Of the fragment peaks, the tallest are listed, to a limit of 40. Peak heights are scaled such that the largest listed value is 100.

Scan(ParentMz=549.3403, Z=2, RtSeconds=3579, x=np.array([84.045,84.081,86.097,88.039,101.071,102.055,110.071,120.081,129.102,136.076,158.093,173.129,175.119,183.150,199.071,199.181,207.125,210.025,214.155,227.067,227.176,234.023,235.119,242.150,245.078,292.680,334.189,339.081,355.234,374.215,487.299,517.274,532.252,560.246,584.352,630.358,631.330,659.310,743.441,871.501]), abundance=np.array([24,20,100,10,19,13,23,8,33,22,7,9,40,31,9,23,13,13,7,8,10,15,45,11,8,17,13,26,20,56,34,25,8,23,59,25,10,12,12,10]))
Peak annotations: 175.119 (y1 +R), 517.274 (y5), 630.358 (y6 +L), 743.441 (y7 +I), 871.501 (y8 +Q), 227.176 (b2 +II), 355.234 (b3 +Q), 158.093 (y1-NH3), 199.181 (a2), 84.045 (Imm-Q-NH3), 86.097 (Imm-L/I), 101.071 (Imm-Q)
Candidate: IIQILGTPSR, probability 0.99
Modifications: none | Formula: C49H88N14O14 | Calculated monoisotopic mass: 1096.6604 Da | Explained intensity: 36% | Bonds covered: 5 of 9 | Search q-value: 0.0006

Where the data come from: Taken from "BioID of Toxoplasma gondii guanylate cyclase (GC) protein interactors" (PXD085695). The specimen is from Toxoplasma gondii RH. Proteins were proteolysed with trypsin. The mass spectrometer was Q Exactive.